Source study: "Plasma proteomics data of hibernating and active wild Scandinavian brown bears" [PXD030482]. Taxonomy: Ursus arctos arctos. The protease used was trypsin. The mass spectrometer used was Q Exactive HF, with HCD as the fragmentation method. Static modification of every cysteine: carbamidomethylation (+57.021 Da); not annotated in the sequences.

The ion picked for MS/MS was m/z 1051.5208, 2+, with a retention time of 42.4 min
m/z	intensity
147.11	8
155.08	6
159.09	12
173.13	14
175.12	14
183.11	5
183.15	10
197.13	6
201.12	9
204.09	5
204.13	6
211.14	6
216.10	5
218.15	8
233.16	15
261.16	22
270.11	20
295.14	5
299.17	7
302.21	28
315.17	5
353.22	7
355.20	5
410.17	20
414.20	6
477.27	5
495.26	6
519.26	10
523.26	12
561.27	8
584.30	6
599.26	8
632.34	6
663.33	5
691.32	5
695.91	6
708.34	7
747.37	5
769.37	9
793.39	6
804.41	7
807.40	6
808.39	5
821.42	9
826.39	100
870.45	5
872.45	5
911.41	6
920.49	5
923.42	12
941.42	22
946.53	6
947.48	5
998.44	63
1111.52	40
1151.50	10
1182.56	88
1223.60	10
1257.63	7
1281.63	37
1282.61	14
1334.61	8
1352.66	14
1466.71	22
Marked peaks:
mz,ion
175.12,y1 +R
599.26,y4 +YTC
769.37,y6 +GL
826.39,y7 +G
941.42,y8 +N[+0.9840]
998.44,y9 +G
1111.52,y10 +L
1182.56,y11 +A
1281.63,y12 +V
1352.66,y13 +A
1466.71,y14 +N
261.16,b2 +IF
523.26,b4 +FD
821.42,b7 +LNA
920.49,b8 +V
233.16,a2
295.14,internal FF
299.17,internal LNA
410.17,internal FFD
Candidate peptides:
1. IFFDLNAVALGN[+0.9840]GGLYTCR [99%]
PTMs: deamidation on N12
Chemical formula: C95H144N24O28S
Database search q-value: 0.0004
Order taken from the database: I1-F2, F3-D4, G14-L15, Y16-C18